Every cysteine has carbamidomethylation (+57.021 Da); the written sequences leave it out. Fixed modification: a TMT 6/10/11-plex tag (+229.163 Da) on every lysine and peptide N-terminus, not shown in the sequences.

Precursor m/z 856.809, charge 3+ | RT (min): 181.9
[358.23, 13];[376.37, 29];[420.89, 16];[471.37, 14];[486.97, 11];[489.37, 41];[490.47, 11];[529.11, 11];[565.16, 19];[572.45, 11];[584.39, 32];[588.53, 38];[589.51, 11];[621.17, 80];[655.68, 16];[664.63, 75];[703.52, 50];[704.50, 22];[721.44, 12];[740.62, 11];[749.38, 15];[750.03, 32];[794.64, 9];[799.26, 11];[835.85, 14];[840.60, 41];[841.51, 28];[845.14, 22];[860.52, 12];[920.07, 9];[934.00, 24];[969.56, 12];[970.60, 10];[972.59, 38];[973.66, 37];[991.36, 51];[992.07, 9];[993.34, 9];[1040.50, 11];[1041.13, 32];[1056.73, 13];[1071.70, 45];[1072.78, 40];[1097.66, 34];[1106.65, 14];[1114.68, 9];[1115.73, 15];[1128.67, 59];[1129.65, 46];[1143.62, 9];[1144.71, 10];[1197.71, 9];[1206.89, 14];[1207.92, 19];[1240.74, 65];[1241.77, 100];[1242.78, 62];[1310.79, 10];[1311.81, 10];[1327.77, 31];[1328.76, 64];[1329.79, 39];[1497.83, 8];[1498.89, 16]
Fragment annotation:
- 376.37: y1+
- 489.37: y2+
- 588.53: y3+
- 703.52: y4+
- 840.60: y5+
- 420.89: y5++
- 969.56: y6+
- 1056.73: y7+
- 529.11: y7++
- 1143.62: y8+
- 572.45: y8++
- 1240.74: y9+
- 621.17: y9++
- 1327.77: y10+
- 664.63: y10++
- 1497.83: y12+
- 749.38: y12++
- 799.26: y13++
- 993.34: y16++
- 471.37: b2+
- 584.39: b3+
- 972.59: b6+
- 486.97: b6++
- 1071.70: b7+
- 1128.67: b8+
- 1241.77: b9+
- 1328.76: b10+
- 991.36: b16++
- 740.62: y12-H2O++
- 1311.81: b10-NH3+
- 358.23: b1+ or y1-H2O+
- 1310.79: b10-H2O+ or y10-NH3+
- 490.47: y2+ isotope
- 589.51: y3+ isotope
- 704.50: y4+ isotope
- 1129.65: b8+ isotope
- 1242.78: b9+ isotope
- 1329.79: b10+ isotope
Assignment: QLLCDLVGISPSSEHDVLK
Posterior probability: 99%
Lower-ranked matches: none found
Elemental formula: C107[13C]8H192N26[15N]2O35S
Intensity explained: 72%
Cleavages seen: 15 of 18
From protein: Alpha-aminoadipic semialdehyde synthase, mitochondrial (AASS, Q9UDR5)
Protein positions: 762-780
Observed mass: 2567.405 Da
Residues the ladder does not order: Q1-L2, C4-L6

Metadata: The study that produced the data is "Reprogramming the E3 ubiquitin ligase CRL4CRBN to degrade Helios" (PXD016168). The origin of the sample is Homo sapiens. The sample: run type: fraction series; strain: Jurkat; material: cells; health: T-cell acute lymphoblastic leukemia cell line; time: 4 hours; tmt channels: vehicle (DMSO) x3, ALV1 1 µM, ALV2 1 µM; fraction: 23. The digest was prepared with trypsin. Fragmentation: CID; instrument: Orbitrap Fusion Lumos. Fragment masses are of low resolution, good to about 0.5 m/z.